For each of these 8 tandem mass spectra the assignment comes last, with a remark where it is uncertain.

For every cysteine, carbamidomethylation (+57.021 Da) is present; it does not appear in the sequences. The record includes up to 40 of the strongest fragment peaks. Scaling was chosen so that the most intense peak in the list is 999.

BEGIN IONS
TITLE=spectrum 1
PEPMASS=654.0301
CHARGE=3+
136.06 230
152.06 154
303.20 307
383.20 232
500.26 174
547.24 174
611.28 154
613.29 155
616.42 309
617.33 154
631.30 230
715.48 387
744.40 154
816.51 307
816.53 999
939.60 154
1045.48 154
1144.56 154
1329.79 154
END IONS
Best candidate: VGETLMIGDEVTVTVLGVK
Reliability: 0.90
Assignments: 303.20 [y3] | 616.42 [y6] | 715.48 [y7] | 816.53 [y8] | 1329.79 [y13] | 631.30 [b6] | 744.40 [b7] | 1045.48 [b10] | 1144.56 [b11] | 613.29 [b6-18]

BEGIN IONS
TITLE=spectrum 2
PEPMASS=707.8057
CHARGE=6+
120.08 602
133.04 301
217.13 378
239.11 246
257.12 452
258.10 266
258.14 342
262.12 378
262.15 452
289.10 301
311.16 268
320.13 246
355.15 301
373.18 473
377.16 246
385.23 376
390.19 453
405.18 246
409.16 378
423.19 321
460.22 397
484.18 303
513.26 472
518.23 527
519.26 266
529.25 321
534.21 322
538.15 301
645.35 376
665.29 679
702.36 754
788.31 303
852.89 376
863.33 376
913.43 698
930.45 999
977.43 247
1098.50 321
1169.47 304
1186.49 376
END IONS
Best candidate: NFQQFFGDDSPFCQEGSPFQSSPFCQGGQGGNGGGQQQK
Reliability: 0.60
Assignments: 645.35 [y6] | 702.36 [y7] | 930.45 [y10] | 852.89 [y17^2] | 262.12 [b2] | 390.19 [b3] | 518.23 [b4] | 1186.49 [b10] | 258.14 [y2-17] | 385.23 [y3-18] | 913.43 [y10-17] | 1098.50 [y12-17] | 1169.47 [b10-17] | 460.22 [int(SPFQ)] | 120.08 [immonium F]

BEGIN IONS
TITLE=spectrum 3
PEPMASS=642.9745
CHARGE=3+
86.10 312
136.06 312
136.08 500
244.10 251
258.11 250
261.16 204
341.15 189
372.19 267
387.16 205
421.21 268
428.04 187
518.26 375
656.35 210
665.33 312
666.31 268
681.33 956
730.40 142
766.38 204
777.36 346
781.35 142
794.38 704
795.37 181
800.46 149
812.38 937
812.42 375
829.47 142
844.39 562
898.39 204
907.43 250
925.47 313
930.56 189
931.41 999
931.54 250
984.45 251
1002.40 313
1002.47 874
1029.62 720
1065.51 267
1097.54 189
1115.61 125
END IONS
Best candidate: QPVTEQEIASYYEQNK
Reliability: 0.90
Assignments: 261.16 [y2] | 518.26 [y4] | 681.33 [y5] | 844.39 [y6] | 931.41 [y7] | 1002.47 [y8] | 812.38 [b7] | 925.47 [b8] | 372.19 [y3-17] | 984.45 [y8-18] | 1097.54 [y9-18] | 665.33 [b6-18] | 666.31 [b6-17] | 794.38 [b7-18] | 795.37 [b7-17] | 1065.51 [b10-18] | 86.10 [immonium L/I] | 136.08 [immonium Y]

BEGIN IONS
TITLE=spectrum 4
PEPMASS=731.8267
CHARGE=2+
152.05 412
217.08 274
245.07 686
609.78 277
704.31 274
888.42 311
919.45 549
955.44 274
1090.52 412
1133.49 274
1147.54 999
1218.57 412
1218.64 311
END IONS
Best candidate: no confident match

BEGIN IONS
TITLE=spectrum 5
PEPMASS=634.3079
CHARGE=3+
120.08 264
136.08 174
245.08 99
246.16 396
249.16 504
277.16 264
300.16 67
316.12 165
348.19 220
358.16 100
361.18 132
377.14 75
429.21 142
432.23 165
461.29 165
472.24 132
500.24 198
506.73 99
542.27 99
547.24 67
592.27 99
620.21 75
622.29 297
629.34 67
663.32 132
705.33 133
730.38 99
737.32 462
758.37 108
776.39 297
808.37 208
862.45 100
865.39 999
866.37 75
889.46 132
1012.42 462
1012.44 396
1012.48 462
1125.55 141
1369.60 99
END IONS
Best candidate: unknown

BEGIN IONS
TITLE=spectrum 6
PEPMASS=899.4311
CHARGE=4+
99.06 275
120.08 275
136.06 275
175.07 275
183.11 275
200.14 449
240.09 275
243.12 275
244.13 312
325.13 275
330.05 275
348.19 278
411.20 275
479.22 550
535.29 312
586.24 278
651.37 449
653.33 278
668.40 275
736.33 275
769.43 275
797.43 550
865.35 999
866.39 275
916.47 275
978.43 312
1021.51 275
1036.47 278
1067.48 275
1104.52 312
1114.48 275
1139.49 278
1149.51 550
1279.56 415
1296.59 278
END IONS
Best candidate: QVNVNLELQQSSQNQVDSSSIFNGIEGAEMSNK
Reliability: 0.60
Assignments: 348.19 [y3] | 479.22 [y4] | 736.33 [y7] | 1149.51 [y11] | 1296.59 [y12] | 797.43 [b7] | 244.13 [y2-17] | 1279.56 [y12-17] | 200.14 [a2]

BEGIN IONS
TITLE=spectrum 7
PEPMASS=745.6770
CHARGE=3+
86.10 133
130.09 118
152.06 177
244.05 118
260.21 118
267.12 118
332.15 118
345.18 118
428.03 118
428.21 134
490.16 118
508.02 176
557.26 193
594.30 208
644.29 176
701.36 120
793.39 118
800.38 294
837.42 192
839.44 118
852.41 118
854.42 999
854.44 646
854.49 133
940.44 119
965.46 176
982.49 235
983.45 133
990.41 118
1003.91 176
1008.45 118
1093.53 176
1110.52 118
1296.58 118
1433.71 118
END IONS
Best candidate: GTVST[Phospho]ESGVLNQQPYGFNTR
Reliability: 0.50
Runners-up: GTVSTES[Phospho]GVLNQQPYGFNTR, 0.25; GTVS[Phospho]TESGVLNQQPYGFNTR, 0.20
Assignments (first sequence): 594.30 [y5] | 854.42 [y7] | 982.49 [y8] | 1110.52 [y9] | 345.18 [b4] | 940.44 [y17-98^2] | 557.26 [b6-98] | 644.29 [b7-98] | 800.38 [b9-98]

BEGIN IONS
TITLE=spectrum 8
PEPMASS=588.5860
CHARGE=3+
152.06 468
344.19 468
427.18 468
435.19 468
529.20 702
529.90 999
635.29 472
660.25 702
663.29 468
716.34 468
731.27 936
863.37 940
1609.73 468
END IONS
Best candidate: VETDFAAEVAAMSKQS[Phospho]
Reliability: 0.75
Runners-up: VETDFAAEVAAMS[Phospho]KQS, 0.15
Assignments (first sequence): 529.20 [y4] | 660.25 [y5] | 731.27 [y6] | 663.29 [b6] | 863.37 [b8] | 344.19 [y3-98] | 427.18 [b4-18] | 716.34 [b7-18]

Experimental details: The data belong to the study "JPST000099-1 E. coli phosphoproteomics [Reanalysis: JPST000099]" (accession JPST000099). Species sampled: Escherichia coli. Digestion: trypsin. The data come from TripleTOF 5600.